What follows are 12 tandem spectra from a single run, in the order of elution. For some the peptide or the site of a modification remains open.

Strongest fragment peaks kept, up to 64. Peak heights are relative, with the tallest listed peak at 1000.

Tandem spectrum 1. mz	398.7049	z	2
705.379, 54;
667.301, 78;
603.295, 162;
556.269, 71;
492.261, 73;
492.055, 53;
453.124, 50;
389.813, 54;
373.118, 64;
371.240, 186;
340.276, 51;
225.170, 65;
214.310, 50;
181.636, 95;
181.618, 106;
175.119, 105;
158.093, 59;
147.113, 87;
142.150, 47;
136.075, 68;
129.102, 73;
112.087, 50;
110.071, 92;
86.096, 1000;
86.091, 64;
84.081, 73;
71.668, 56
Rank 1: no confident match

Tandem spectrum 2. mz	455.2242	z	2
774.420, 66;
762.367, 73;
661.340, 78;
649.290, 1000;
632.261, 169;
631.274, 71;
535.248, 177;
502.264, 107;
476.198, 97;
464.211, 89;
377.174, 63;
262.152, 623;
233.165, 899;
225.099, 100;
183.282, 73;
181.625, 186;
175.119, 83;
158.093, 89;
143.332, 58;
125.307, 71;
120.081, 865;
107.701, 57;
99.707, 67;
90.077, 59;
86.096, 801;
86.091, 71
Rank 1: FINASDSR [99%]
PTMs: none; Elemental formula: C38H60N12O14; Bonds covered: 7 of 7
Labelled peaks: 86.10 imm(L/I), 120.08 imm(F), 158.09 y_1-NH3, 175.12 y_1, 233.17 a_2, 262.15 y_2, 377.17 y_3, 464.21 y_4, 535.25 y_5, 631.27 b_6-NH3, 632.26 y_6-NH3, 649.29 y_6, 762.37 y_7

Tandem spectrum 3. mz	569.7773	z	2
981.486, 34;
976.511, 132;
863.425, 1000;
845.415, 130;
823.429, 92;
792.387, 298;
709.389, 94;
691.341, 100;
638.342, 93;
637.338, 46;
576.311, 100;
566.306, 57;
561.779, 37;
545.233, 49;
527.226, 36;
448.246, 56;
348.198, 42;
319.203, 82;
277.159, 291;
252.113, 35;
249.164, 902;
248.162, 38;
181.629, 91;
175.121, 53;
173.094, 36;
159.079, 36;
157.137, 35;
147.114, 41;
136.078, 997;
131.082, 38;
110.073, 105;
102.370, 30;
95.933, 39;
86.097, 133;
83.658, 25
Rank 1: no reliable match

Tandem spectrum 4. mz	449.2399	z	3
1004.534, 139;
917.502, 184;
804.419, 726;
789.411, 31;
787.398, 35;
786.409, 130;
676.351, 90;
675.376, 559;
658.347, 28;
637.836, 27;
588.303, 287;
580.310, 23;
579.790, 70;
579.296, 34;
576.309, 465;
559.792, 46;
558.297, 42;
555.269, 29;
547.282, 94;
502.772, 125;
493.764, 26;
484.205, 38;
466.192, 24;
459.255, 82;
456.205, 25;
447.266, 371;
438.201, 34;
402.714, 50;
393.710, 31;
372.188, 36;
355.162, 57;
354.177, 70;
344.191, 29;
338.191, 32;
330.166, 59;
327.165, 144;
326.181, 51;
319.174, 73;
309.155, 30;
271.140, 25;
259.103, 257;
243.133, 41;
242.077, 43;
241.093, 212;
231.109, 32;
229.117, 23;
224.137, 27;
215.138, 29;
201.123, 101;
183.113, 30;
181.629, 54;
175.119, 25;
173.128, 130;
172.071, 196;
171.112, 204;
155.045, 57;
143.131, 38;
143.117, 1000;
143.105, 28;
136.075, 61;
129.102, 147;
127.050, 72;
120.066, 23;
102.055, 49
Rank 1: no confident match

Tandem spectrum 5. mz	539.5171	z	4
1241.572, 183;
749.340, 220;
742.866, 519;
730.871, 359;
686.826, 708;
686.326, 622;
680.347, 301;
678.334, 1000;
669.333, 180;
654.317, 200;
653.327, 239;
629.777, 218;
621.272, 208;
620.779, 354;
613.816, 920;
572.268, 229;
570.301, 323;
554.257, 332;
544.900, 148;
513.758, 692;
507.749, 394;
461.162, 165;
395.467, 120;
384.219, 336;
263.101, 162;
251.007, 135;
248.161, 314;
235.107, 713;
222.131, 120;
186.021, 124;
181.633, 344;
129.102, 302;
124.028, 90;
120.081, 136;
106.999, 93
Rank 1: QTVENVLIEDHKDQEETK [90%]
PTMs: none; Elemental formula: C90H147N25O36; Bonds covered: 7 of 17
Labelled peaks: 129.10 y_1-H2O, 248.16 y_2, 507.75 y_8++, 554.26 b_5-H2O, 572.27 b_5, 620.78 y_10-H2O++, 621.27 y_10-NH3++, 629.78 y_10++, 653.33 b_6-H2O, 654.32 b_6-NH3, 686.33 y_11++, 686.83 y_11++ M+1, 742.87 y_12++, 749.34 y_6

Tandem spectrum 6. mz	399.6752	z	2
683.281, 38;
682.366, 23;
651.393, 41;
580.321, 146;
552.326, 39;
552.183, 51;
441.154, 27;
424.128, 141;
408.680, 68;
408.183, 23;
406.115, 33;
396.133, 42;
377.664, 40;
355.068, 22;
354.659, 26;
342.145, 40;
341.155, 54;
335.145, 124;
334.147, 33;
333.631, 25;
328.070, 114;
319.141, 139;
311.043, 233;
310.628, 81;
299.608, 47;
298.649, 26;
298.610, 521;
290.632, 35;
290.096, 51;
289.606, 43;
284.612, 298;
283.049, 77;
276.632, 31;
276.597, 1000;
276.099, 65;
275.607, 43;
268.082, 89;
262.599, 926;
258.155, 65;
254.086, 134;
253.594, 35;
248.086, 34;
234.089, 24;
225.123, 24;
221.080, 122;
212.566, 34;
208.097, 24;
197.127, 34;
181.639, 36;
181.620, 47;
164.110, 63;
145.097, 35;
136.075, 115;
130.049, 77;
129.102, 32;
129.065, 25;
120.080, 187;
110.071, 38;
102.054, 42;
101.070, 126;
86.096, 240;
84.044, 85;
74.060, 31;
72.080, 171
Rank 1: not identified

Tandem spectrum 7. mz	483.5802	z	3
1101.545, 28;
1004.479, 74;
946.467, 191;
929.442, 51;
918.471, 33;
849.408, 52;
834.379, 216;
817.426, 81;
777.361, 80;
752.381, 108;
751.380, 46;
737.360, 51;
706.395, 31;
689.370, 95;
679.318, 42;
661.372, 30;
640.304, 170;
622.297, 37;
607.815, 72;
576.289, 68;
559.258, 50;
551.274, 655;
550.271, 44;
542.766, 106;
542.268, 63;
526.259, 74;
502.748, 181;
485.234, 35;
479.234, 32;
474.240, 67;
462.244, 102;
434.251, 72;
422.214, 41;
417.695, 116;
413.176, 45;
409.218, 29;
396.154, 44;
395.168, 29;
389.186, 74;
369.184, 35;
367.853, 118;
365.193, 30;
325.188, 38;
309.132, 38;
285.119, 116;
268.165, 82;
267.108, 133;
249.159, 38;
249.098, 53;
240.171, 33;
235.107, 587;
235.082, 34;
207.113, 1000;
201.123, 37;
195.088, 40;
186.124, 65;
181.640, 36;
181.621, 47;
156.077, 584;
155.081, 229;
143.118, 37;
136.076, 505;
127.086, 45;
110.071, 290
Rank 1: unidentified

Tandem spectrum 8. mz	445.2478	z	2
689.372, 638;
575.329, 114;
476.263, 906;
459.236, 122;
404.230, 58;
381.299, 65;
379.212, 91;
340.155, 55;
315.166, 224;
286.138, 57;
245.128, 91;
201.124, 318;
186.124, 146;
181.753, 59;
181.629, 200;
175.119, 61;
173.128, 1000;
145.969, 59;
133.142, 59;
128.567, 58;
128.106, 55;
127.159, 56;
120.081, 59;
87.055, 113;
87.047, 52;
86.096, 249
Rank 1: SINVPFGR [90%]
PTMs: none; Elemental formula: C40H64N12O11; Bonds covered: 5 of 7
Labelled peaks: 86.10 imm(L/I), 87.06 imm(N), 120.08 imm(F), 173.13 a_2, 175.12 y_1, 201.12 b_2, 245.13 int(PF), 315.17 b_3, 379.21 y_3, 459.24 y_4-NH3, 476.26 y_4, 575.33 y_5, 689.37 y_6

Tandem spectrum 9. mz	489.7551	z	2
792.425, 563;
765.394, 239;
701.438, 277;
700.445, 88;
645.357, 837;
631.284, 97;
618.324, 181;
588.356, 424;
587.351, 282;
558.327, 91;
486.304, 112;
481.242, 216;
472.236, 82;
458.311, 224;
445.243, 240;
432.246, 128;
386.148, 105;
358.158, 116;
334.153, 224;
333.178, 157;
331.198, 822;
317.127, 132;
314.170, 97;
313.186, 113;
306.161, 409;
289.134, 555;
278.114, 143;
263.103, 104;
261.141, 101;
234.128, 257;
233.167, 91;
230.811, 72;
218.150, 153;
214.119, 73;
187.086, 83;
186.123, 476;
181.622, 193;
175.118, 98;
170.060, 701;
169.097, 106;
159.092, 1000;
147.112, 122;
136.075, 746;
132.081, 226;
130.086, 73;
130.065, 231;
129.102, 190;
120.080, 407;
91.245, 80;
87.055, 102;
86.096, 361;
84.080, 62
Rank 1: WFSLNPSK [98%]
PTMs: none; Elemental formula: C47H67N11O12; Bonds covered: 6 of 7
Labelled peaks: 84.08 imm(K-NH3), 86.10 imm(L/I), 87.06 imm(N), 120.08 imm(F), 129.10 y_1-H2O, 130.09 y_1-NH3, 147.11 y_1, 159.09 imm(W), 214.12 y_4-H2O++, 306.16 a_2, 313.19 y_3-H2O, 314.17 y_3-NH3, 331.20 y_3, 334.15 b_2, 445.24 y_4, 481.24 parent-NH3++, 558.33 y_5, 631.28 b_5-NH3, 645.36 y_6, 792.43 y_7

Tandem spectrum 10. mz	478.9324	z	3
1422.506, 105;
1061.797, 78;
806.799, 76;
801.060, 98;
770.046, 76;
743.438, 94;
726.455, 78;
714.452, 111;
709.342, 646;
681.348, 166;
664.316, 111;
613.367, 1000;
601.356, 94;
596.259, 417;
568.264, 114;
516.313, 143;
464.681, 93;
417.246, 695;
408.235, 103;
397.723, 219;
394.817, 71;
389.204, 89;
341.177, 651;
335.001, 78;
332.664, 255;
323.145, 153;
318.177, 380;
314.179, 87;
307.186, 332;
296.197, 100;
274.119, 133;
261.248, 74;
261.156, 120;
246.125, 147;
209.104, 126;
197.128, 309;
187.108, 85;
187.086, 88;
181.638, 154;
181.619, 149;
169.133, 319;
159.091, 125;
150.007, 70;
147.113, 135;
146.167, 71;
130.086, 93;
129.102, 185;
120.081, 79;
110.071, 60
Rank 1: unassigned

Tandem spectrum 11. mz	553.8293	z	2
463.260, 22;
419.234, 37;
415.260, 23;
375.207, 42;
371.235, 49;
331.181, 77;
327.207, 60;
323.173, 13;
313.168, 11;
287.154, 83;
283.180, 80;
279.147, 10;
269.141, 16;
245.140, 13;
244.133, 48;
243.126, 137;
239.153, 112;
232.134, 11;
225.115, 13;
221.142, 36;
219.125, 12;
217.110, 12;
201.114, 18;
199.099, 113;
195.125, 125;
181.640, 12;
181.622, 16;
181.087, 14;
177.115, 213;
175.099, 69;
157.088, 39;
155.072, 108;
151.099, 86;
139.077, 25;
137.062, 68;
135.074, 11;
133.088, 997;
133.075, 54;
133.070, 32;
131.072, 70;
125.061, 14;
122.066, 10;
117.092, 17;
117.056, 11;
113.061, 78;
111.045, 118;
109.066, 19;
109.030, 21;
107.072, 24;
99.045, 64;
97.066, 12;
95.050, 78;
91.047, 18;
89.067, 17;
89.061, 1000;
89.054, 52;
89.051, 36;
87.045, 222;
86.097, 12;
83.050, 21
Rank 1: unassigned

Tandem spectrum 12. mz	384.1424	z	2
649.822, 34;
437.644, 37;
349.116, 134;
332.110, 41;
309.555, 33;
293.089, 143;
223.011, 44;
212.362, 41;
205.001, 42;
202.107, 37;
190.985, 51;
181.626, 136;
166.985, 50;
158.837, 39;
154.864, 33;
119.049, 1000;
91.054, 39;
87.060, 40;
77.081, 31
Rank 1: not identified

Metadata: Sample species: Arabidopsis thaliana. Recorded for this sample: genotype: DCS1 overexpression (YFP tag); treatment: immunoprecipitation bait DCS1 (YFP tag). The digestion used trypsin. Spectra from Orbitrap Fusion, fragmentation method HCD.